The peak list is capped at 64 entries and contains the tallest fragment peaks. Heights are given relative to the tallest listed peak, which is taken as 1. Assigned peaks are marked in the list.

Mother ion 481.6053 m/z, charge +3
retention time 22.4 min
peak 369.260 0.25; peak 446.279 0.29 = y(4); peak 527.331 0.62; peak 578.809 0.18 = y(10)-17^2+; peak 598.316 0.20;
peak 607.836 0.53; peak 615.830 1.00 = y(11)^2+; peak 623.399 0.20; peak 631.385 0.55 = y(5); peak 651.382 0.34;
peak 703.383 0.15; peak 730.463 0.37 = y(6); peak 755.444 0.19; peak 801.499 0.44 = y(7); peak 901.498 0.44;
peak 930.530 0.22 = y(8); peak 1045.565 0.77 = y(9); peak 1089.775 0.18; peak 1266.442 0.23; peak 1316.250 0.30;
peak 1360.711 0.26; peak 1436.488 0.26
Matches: {"VIGQDEAVK[Carbamidomethyl]AISR": "strong, 90%"}
Modifications: carbamidomethylation on K9; Theoretical neutral mass: 1441.7889 Da; Intensity explained: 48%; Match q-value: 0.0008; Stretches of unproven order: V1-I2, G3-Q4, A10-R13

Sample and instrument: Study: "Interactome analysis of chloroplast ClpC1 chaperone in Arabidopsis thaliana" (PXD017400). The biological material was derived from Arabidopsis thaliana. Conditions of this sample: material: rosette leaf, StrepTactin affinity eluate. The protein sample was treated with trypsin for digestion. Analysis was carried out on Q Exactive.